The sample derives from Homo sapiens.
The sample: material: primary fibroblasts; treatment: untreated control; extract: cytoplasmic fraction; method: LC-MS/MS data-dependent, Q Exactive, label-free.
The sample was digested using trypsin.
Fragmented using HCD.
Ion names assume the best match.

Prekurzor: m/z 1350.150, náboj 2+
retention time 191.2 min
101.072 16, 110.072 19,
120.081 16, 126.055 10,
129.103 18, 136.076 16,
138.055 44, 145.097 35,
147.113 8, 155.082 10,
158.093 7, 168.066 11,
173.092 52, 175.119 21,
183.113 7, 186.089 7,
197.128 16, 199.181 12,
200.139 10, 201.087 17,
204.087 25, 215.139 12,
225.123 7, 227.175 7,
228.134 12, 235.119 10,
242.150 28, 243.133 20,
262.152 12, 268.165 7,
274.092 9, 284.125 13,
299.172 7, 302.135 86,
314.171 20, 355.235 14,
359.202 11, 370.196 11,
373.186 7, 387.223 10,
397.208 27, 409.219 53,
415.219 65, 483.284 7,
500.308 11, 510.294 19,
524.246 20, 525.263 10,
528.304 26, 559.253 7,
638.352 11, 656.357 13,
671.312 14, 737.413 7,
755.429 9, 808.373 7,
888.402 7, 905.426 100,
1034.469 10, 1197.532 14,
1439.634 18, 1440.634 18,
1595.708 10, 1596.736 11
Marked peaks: y(1) = 175.119, y(2) = 262.152, y(3) = 409.219, y(4) = 524.246, y(5) = 671.312, y(6) = 808.373, y(7) = 905.426, y(8) = 1034.469, y(9) = 1197.532, y(12) = 1439.634, b(2) = 173.092, b(3) = 302.135, b(4) = 415.219, b(5) = 528.304, b(6) = 656.357, b(7) = 755.429, y(1)-NH3 = 158.093, y(7)-NH3 = 888.402, b(2)-H2O = 155.082, b(3)-H2O = 284.125, b(4)-H2O = 397.208, b(5)-H2O = 510.294, b(6)-H2O = 638.352, b(7)-H2O = 737.413, a(2) = 145.097, a(4) = 387.223, a(5) = 500.308, int(AN) = 186.089, int(LL-CO) = 199.181, int(QV-CO) = 200.139, int(AE) = 201.087, int(EL-CO) = 215.139, int(EL-H2O) = 225.123, int(LL) = 227.175, int(QV) = 228.134, int(PH) = 235.119, int(LQ) = 242.150, int(EL) = 243.133, int(QVA) = 299.172, int(AEL) = 314.171, int(LLQ) = 355.235, immonium Q = 101.072, immonium H = 110.072, immonium F = 120.081, immonium Y = 136.076, y(12) 13C = 1440.634
Sequences that fit:
* TAELLQVANYGVGGQYEPHFDFSR with an M+1 precursor (prob. 90%)
Modified residues: none; Molecular formula: C122H176N32O38; Theoretical neutral mass: 2697.2823 Da; Cleavages seen: 16 of 23; From protein: Prolyl 4-hydroxylase subunit alpha-2 (P4HA2, O15460); Protein's organism: Homo sapiens; Stretches of unproven order: T1-A2, A8-V12, G13-Q15